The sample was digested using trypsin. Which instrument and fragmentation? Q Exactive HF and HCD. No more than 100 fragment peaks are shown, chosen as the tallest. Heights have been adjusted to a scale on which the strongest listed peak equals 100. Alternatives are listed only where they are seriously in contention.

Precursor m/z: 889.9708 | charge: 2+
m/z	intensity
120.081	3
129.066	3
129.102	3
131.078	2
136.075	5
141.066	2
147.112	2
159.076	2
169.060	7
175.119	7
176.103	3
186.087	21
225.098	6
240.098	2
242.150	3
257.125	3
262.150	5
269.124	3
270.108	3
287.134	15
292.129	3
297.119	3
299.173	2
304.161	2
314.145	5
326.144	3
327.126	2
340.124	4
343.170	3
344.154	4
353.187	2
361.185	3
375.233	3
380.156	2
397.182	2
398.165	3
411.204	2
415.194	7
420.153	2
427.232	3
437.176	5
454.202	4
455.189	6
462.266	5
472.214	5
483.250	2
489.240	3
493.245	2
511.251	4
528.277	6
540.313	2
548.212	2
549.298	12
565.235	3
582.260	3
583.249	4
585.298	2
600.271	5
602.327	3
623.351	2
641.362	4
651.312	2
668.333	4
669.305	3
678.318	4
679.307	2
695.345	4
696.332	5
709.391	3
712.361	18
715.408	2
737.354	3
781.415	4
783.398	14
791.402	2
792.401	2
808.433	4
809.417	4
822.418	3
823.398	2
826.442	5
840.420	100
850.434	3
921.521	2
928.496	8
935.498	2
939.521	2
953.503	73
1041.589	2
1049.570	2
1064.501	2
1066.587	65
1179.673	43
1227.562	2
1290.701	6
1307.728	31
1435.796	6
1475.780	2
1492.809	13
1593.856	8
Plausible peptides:
1) GQTGQQLLLGAYSSLSR: 99%
Mods: none | Precursor mass error: -2.9 ppm | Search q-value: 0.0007 | Measured neutral mass: 1777.927 Da | Order taken from the database: G1-Q2
Fragment ions: 129.07 -> int(GA), 136.08 -> imm. Y, 141.07 -> int(TG-H2O), 159.08 -> int(TG), 169.06 -> b2-NH3+, 175.12 -> y1+, 186.09 -> b2+, 242.15 -> int(QL), 257.13 -> int(QQ), 262.15 -> y2+, 269.12 -> b3-H2O+, 270.11 -> b3-NH3+, 287.13 -> b3+, 292.13 -> int(GAY), 314.15 -> int(GQQ), 326.14 -> b4-H2O+, 327.13 -> b4-NH3+, 344.15 -> b4+, 375.23 -> y3+, 415.19 -> int(QTGQ), 427.23 -> int(GQQL), 454.20 -> b5-H2O+, 455.19 -> b5-NH3+, 462.27 -> y4+, 472.21 -> b5+, 549.30 -> y5+, 582.26 -> b6-H2O+, 583.25 -> b6-NH3+, 600.27 -> b6+, 695.35 -> b7-H2O+, 696.33 -> b7-NH3+, 709.39 -> y13-H2O++, 712.36 -> y6+, 783.40 -> y7+, 808.43 -> b8-H2O+, 809.42 -> b8-NH3+, 823.40 -> y8-NH3+, 826.44 -> b8+, 840.42 -> y8+, 921.52 -> b9-H2O+, 935.50 -> y9-H2O+, 939.52 -> b9+, 953.50 -> y9+, 1049.57 -> b11-H2O+, 1066.59 -> y10+, 1179.67 -> y11+, 1290.70 -> y12-NH3+, 1307.73 -> y12+, 1435.80 -> y13+, 1475.78 -> y14-NH3+, 1492.81 -> y14+, 1593.86 -> y15+